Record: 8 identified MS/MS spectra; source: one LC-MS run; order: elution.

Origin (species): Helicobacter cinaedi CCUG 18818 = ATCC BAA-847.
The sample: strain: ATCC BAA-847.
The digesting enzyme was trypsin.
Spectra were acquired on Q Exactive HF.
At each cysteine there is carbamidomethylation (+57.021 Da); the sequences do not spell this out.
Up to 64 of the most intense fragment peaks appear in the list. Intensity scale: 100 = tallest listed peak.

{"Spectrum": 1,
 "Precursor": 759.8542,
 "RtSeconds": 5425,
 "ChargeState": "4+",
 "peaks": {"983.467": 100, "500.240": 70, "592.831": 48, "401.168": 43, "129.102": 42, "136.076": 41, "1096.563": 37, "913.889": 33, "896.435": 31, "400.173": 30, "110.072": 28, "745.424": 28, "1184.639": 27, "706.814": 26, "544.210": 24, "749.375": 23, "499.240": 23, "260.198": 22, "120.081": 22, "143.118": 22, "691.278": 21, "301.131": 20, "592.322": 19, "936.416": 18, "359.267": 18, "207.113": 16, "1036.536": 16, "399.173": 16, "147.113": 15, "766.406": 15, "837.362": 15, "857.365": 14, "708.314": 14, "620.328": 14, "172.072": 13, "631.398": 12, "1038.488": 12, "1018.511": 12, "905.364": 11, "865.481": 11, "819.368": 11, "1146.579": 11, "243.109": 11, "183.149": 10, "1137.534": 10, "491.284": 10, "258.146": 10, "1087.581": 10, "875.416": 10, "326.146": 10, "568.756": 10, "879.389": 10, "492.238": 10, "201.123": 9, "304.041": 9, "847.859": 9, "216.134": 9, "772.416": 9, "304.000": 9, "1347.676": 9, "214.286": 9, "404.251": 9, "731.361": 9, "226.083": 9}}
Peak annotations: 147.113 is y1 +K; 404.251 is y3 +KE; 491.284 is y4 +S; 620.328 is y5 +E; 749.375 is y6 +E; 896.435 is y7 +F; 983.467 is y8 +S; 492.238 is y8++; 1096.563 is y9 +L; 301.131 is b2 +HY; 544.210 is b4 +QD; 691.278 is b5 +F; 819.368 is b6 +K; 706.814 is b11++; 913.889 is b15++; 129.102 is y1-H2O; 258.146 is y2-H2O; 731.361 is y6-H2O; 847.859 is b14-H2O++; 905.364 is b15-NH3++; 172.072 is int(NG); 201.123 is int(LS); 216.134 is int(KS); 110.072 is imm. H; 120.081 is imm. F; 136.076 is imm. Y
Leading candidate: HYQDFKSDYLDENGNLLSFEESKEK at M+1
Est. probability: 98%
Next best: none found

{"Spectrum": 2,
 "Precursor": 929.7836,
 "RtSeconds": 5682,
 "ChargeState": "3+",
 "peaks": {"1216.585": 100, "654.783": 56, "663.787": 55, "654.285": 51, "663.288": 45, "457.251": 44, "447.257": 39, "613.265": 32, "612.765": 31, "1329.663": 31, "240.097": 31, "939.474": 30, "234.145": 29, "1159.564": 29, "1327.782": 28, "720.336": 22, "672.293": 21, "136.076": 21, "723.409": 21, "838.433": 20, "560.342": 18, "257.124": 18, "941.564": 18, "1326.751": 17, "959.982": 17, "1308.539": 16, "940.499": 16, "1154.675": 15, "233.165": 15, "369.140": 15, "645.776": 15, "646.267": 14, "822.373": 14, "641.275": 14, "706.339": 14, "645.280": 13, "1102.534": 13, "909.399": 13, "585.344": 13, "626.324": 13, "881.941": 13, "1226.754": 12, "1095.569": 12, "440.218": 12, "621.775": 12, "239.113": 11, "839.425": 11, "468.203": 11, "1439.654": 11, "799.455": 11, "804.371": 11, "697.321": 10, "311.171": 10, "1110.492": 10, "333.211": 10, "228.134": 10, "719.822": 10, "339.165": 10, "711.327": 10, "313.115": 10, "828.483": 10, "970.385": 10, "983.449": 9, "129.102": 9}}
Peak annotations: 234.145 is y2 +SK; 333.211 is y3 +V; 447.257 is y4 +N; 560.342 is y5 +L; 723.409 is y6 +Y; 838.433 is y7 +D; 939.474 is y8 +T; 1102.534 is y9 +Y; 1159.564 is y10 +G; 1216.585 is y11 +G; 1329.663 is y12 +I; 257.124 is b2 +QQ; 621.775 is b12++; 672.293 is b13++ +T; 129.102 is y1-H2O; 239.113 is b2-H2O; 240.097 is b2-NH3; 339.165 is b3-NH3; 720.336 is b7-H2O; 822.373 is b8-NH3; 909.399 is b9-NH3; 1110.492 is b11-NH3; 612.765 is b12-H2O++; 613.265 is b12-NH3++; 663.288 is b13-H2O++; 663.787 is b13-NH3++; 1439.654 is b14-NH3; 719.822 is b14-H2O++; 228.134 is int(QV); 136.076 is imm. Y
Leading candidate: QQVGSHTTSSNDTLIGGYTDYLNVSK at M+2
Est. probability: 99%
Next best: none found

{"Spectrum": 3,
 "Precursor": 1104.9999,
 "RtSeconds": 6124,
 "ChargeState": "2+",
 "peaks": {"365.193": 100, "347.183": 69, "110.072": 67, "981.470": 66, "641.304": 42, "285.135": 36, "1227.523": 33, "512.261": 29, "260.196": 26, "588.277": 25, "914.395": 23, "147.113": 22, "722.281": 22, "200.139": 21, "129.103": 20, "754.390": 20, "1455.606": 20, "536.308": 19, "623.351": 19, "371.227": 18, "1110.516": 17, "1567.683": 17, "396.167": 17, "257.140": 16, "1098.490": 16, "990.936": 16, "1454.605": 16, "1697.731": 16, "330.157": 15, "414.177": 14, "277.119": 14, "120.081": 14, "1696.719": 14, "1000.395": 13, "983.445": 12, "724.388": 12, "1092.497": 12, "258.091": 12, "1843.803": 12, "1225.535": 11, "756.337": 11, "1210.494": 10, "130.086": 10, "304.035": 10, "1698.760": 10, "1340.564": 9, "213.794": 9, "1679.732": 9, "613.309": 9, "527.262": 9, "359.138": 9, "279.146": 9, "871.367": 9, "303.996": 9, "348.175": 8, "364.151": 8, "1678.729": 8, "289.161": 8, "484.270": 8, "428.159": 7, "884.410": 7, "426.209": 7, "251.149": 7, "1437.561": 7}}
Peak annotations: 147.113 is y1 +K; 260.196 is y2 +L; 536.308 is y4 +FE; 724.388 is y6 +TS; 884.410 is y7 +C; 981.470 is y8 +P; 1110.516 is y9 +E; 1225.535 is y10 +D; 1340.564 is y11 +D; 1454.605 is y12 +N; 1567.683 is y13 +L; 1696.719 is y14 +E; 1843.803 is y15 +F; 990.936 is y16++ +H; 365.193 is b3 +NIH; 512.261 is b4 +F; 641.304 is b5 +E; 754.390 is b6 +L; 983.445 is b8 +ND; 1098.490 is b9 +D; 1227.523 is b10 +E; 129.103 is y1-H2O; 130.086 is y1-NH3; 371.227 is y3-H2O; 1092.497 is y9-H2O; 1678.729 is y14-H2O; 347.183 is b3-H2O; 1210.494 is b10-NH3; 200.139 is a2; 613.309 is a5; 251.149 is int(IH); 257.140 is int(HF-CO); 258.091 is int(PC); 277.119 is int(FE); 285.135 is int(HF); 359.138 is int(PCT); 364.151 is int(SFE); 396.167 is int(HFE-H2O); 414.177 is int(HFE); 527.262 is int(IHFE); 722.281 is int(PCTSFE); 110.072 is imm. H; 120.081 is imm. F; 1455.606 is y12 isotope; 1679.732 is y14-H2O isotope; 1697.731 is y14 isotope
Leading candidate: NIHFELNDDEPCTSFELK at M+1
Est. probability: 99%
Next best: none found
Protein match: UDP-N-acetylmuramate--L-alanine ligase (murC, A0AAI8MPB9); Position in protein: 229-246; Protein's organism: Helicobacter cinaedi

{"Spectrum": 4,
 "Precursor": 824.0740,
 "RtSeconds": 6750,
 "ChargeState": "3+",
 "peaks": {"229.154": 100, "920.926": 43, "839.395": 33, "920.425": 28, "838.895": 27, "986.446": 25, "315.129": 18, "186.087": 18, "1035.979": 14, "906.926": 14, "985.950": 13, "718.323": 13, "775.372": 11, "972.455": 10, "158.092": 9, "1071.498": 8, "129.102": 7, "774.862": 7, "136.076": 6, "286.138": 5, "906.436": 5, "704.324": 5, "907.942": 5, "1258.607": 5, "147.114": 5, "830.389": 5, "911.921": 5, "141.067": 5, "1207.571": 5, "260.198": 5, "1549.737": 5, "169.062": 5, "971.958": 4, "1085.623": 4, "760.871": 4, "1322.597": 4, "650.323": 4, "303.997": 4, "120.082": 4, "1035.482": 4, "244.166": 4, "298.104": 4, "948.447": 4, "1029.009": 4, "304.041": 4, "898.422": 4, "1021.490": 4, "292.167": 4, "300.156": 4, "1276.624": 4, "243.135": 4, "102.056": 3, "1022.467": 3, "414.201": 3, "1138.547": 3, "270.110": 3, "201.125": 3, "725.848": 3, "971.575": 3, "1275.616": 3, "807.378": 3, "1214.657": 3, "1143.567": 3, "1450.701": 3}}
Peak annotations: 147.114 is y1 +K; 260.198 is y2 +L; 650.323 is y5 +NM[+15.9949]E; 1207.571 is y10; 1322.597 is y11 +D; 1450.701 is y12 +K; 725.848 is y12++; 807.378 is y13++ +Y; 971.958 is y16++ +ETV; 186.087 is b2 +NA; 315.129 is b3 +E; 414.201 is b4 +V; 129.102 is y1-H2O; 1258.607 is y11-CH4SO; 898.422 is y15-H2O++; 169.062 is b2-NH3; 298.104 is b3-NH3; 158.092 is a2; 102.056 is imm. E; 136.076 is imm. Y; 972.455 is y16++ isotope
Leading candidate: NAEVLETVYKDGLCQVNM[+15.9949]ELK at M+1
Est. probability: 99%
Next best: none found

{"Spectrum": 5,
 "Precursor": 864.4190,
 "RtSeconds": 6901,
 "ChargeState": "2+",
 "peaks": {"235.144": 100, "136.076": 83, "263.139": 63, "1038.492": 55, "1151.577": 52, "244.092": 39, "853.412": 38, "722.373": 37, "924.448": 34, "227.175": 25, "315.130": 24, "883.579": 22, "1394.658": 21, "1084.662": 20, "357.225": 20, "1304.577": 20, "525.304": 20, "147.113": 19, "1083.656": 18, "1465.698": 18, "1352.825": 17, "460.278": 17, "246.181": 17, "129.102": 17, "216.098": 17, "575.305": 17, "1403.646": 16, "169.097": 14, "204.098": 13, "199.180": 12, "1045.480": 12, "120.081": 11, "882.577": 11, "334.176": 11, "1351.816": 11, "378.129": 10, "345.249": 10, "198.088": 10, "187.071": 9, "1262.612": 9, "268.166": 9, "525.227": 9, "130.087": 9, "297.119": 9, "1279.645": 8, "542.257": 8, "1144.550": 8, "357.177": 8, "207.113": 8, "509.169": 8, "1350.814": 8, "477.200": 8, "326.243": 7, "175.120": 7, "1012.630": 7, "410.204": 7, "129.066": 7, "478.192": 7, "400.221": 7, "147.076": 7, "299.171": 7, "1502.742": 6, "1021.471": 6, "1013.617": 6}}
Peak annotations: 147.113 is y1 +K; 246.181 is y2 +V; 345.249 is y3 +V; 460.278 is y4 +D; 575.305 is y5 +D; 722.373 is y6 +F; 853.412 is y7 +M; 924.448 is y8 +A; 1038.492 is y9 +N; 1151.577 is y10 +L; 1279.645 is y11 +Q; 1394.658 is y12 +N[+0.9840]; 1465.698 is y13 +A; 263.139 is b2 +VY; 334.176 is b3 +A; 129.102 is y1-H2O; 130.087 is y1-NH3; 1021.471 is y9-NH3; 1262.612 is y11-NH3; 235.144 is a2; 187.071 is int(AN[+0.9840]); 216.098 is int(N[+0.9840]Q-CO); 244.092 is int(N[+0.9840]Q); 299.171 is int(LNA); 315.130 is int(AN[+0.9840]Q); 357.177 is int(N[+0.9840]QL); 378.129 is int(FDD); 477.200 is int(FDDV); 478.192 is int(YAN[+0.9840]Q); 509.169 is int(MFDD); 120.081 is imm. F; 136.076 is imm. Y
Leading candidate: VYAN[+0.9840]QLNAMFDDVVK
Est. probability: 99%
Next best: none found
Precursor mass error: -0.1 ppm; Protein match: ATP synthase gamma chain (atpG, A0AAI8QGD5); Position in protein: 45-59; Protein's organism: Helicobacter cinaedi

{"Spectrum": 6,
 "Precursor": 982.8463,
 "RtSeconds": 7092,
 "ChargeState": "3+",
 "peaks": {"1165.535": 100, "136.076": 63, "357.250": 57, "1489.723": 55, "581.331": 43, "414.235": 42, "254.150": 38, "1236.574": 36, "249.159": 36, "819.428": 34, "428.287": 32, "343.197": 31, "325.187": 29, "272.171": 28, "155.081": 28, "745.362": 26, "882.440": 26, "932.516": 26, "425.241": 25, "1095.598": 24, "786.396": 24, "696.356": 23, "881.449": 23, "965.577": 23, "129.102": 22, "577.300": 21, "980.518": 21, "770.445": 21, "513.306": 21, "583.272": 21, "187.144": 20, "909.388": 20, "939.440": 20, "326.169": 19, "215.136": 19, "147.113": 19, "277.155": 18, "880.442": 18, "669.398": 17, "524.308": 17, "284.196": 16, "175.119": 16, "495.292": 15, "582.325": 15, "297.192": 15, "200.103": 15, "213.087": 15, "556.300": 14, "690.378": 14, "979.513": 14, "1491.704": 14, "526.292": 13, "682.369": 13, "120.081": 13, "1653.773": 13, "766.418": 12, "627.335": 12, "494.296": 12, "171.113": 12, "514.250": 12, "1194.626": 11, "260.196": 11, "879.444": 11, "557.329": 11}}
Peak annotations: 147.113 is y1 +K; 260.196 is y2 +I; 494.296 is y4 +FS; 581.331 is y5 +S; 696.356 is y6 +N[+0.9840]; 939.440 is y8 +NE; 1165.535 is y10 +PE; 583.272 is y10++; 1236.574 is y11 +A; 1489.723 is y14 +PGV; 745.362 is y14++; 215.136 is b2 +TI; 343.197 is b3 +Q; 414.235 is b4 +A; 513.306 is b5 +V; 669.398 is b7 +GV; 770.445 is b8 +T; 1095.598 is b11 +PDI; 129.102 is y1-H2O; 325.187 is b3-H2O; 326.169 is b3-NH3; 495.292 is b5-H2O; 187.144 is a2; 155.081 is int(PG); 171.113 is int(AV); 200.103 is int(QA); 213.087 is int(PD); 254.150 is int(PGV); 425.241 is int(PDIV); 524.308 is int(PDIVV); 120.081 is imm. F; 136.076 is imm. Y
Leading candidate: TIQAVGVTPDIVVYPGVAPENEN[+0.9840]SFSIK at M+1
Est. probability: 90%
Next best: none found

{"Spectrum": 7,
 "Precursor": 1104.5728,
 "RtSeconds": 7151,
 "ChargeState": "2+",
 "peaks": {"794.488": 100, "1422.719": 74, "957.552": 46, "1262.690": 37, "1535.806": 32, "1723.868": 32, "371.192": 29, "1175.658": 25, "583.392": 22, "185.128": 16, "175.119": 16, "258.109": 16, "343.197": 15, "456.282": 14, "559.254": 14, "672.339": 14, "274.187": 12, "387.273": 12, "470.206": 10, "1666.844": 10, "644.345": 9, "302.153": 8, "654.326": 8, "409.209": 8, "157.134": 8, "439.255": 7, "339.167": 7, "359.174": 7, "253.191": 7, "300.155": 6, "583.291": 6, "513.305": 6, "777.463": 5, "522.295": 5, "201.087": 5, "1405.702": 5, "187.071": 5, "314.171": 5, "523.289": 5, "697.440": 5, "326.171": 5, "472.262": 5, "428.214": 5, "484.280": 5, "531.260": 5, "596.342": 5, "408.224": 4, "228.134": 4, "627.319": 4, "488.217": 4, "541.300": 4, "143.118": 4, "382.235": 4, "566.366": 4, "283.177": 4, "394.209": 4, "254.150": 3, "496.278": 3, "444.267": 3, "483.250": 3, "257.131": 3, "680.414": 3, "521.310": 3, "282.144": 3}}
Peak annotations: 175.119 is y1 +R; 274.187 is y2 +V; 387.273 is y3 +I; 583.392 is y5 +PV; 697.440 is y6 +N; 794.488 is y7 +P; 957.552 is y8 +Y; 1175.658 is y10 +AF; 1262.690 is y11 +S; 1422.719 is y12 +C; 1535.806 is y13 +I; 1666.844 is y14 +M; 1723.868 is y15 +G; 185.128 is b2 +IA; 314.171 is b3 +E; 371.192 is b4 +G; 484.280 is b5 +I; 541.300 is b6 +G; 672.339 is b7 +M; 566.366 is y5-NH3; 680.414 is y6-NH3; 777.463 is y7-NH3; 1405.702 is y12-NH3; 523.289 is b6-H2O; 654.326 is b7-H2O; 157.134 is a2; 343.197 is a4; 456.282 is a5; 513.305 is a6; 644.345 is a7; 187.071 is int(EG); 201.087 is int(AE); 228.134 is int(GIG); 258.109 is int(AEG); 282.144 is int(EGI-H2O); 300.155 is int(EGI); 302.153 is int(IGM); 359.174 is int(GIGM); 408.224 is int(PNPV); 521.310 is int(PNPVI)
Leading candidate: IAEGIGMICSAFYPNPVIVR at M+1
Est. probability: 99%
Next best: none found
Protein match: Phosphoenolpyruvate synthase (ppsA, A0AAI8QG50); Position in protein: 572-591; Protein's organism: Helicobacter cinaedi

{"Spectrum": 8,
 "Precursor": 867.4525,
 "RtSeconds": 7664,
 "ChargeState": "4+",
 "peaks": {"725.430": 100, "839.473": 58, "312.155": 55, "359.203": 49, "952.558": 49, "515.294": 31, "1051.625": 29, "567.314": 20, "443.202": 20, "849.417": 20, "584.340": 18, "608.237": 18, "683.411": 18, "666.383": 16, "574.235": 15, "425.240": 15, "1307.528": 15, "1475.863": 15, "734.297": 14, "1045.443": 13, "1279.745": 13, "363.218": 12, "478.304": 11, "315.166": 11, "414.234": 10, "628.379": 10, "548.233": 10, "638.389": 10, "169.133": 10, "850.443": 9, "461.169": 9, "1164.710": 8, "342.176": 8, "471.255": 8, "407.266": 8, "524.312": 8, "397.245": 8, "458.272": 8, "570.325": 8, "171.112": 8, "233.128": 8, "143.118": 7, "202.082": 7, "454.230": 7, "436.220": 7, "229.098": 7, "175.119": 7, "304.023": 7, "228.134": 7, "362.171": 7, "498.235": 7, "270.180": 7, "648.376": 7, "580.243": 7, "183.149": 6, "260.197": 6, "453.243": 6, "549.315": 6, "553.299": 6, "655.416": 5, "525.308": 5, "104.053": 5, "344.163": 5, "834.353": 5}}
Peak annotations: 175.119 is y1 +R; 359.203 is y3 +PS; 458.272 is y4 +V; 515.294 is y5 +G; 628.379 is y6 +L; 725.430 is y7 +P; 363.218 is y7++; 839.473 is y8 +N; 952.558 is y9 +L; 1051.625 is y10 +V; 1164.710 is y11 +I; 1279.745 is y12 +D; 1475.863 is y14 +PV; 171.112 is b2 +GI; 270.180 is b3 +V; 471.255 is b5 +SN; 584.340 is b6 +I; 683.411 is b7 +V; 342.176 is y3-NH3; 453.243 is b5-H2O; 454.230 is b5-NH3; 567.314 is b6-NH3; 666.383 is b7-NH3; 143.118 is a2; 655.416 is a7; 202.082 is int(SN); 228.134 is int(NI); 312.155 is int(PVD); 315.166 is int(SNI); 344.163 is int(PYT-H2O); 362.171 is int(PYT); 414.234 is int(IVSN); 425.240 is int(PVDI); 548.233 is int(PYTAD); 574.235 is int(PMVDM); 104.053 is imm. M
Leading candidate: GIVSNIVPMVDMPYTADGEPVDIVLNPLGVPSR at M+2
Est. probability: 99%
Next best: none found
Protein match: Multifunctional fusion protein (rpoB, A0ABN0B7Z4); Position in protein: 1103-1135; Protein's organism: Helicobacter cinaedi